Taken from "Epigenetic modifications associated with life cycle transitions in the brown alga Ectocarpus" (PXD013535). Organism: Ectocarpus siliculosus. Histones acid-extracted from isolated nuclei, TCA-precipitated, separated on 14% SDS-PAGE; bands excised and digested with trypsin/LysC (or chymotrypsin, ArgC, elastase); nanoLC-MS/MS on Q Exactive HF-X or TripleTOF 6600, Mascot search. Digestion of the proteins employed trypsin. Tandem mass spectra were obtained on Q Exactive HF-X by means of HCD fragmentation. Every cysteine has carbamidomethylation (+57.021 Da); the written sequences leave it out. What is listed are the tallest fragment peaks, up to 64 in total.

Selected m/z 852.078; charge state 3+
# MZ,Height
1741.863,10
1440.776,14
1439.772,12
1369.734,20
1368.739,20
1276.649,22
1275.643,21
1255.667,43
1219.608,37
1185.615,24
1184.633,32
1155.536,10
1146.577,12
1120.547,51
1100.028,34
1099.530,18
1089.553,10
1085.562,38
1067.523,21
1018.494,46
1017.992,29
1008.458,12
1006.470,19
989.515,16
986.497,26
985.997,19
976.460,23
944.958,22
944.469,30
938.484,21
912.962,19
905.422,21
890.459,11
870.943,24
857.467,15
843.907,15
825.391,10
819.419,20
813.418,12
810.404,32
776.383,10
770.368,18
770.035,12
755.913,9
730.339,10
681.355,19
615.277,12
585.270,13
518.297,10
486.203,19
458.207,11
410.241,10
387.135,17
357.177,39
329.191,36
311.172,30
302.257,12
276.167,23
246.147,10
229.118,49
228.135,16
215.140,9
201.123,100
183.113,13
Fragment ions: [(276.17, "y2 +TR"), (518.30, "y4 +IE"), (681.36, "y5 +Y"), (810.40, "y6 +E"), (938.48, "y7 +K"), (1085.56, "y8 +F"), (1184.63, "y9 +V"), (1255.67, "y10 +A"), (1368.74, "y11 +L"), (1439.77, "y12 +A"), (755.91, "y13^2+ +A"), (813.42, "y14^2+ +D"), (870.94, "y15^2+ +D"), (944.47, "y16^2+ +M(+15.99)"), (1017.99, "y17^2+ +F"), (1099.53, "y18^2+ +Y"), (229.12, "b2 +DL"), (357.18, "b3 +Q"), (986.00, "y17-CH4SO^2+"), (1067.52, "y18-CH4SO^2+"), (201.12, "a2"), (986.50, "y17-CH4SO^2+ iso1"), (1018.49, "y17^2+ iso1"), (1100.03, "y18^2+ iso1"), (1369.73, "y11 iso1"), (1440.78, "y12 iso1")]
Putative peptide: DLQYFM(+15.99)DDAALAVFKEYIETR (99%)
Modifications: oxidation on M6; Calculated monoisotopic mass: 2553.2097 Da; Matched intensity: 53%; Cleavages seen: 17 of 20; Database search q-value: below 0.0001; Protein match: CbbX protein (cbbX, D8LPQ0); Residues: 329-349; Organism: Ectocarpus siliculosus; Order not shown by the fragments: D1-L2, I18-E19, T20-R21